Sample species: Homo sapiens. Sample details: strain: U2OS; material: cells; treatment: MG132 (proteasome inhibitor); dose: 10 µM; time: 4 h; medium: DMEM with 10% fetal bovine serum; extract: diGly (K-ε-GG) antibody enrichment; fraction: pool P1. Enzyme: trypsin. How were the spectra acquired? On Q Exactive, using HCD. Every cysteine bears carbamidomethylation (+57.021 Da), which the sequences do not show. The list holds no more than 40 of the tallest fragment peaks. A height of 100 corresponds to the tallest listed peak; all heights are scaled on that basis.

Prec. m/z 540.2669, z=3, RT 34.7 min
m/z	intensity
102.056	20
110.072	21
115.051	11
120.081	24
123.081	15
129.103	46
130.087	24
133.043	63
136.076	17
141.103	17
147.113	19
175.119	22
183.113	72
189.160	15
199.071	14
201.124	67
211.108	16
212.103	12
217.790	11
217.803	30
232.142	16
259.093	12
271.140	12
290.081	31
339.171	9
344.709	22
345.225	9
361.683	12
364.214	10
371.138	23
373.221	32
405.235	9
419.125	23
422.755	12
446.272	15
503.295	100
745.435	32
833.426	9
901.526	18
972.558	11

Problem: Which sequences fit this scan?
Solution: EVCEEAGVK[+114.0429]GTLGR [very high]

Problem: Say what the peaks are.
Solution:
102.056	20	a1
110.072	21	none
115.051	11	none
120.081	24	none
123.081	15	none
129.103	46	none
130.087	24	none
133.043	63	imm. C(cam)
136.076	17	none
141.103	17	none
147.113	19	none
175.119	22	y1
183.113	72	none
189.160	15	none
199.071	14	none
201.124	67	a2
211.108	16	b2-H2O
212.103	12	none
217.790	11	none
217.803	30	none
232.142	16	y2
259.093	12	int(EE)
271.140	12	none
290.081	31	int(CE)
339.171	9	none
344.709	22	none
345.225	9	y3
361.683	12	none
364.214	10	y6-H2O++
371.138	23	b3-H2O
373.221	32	y6++
405.235	9	none
419.125	23	int(CEE)
422.755	12	y7++
446.272	15	y4
503.295	100	y5
745.435	32	y6
833.426	9	none
901.526	18	y8
972.558	11	y9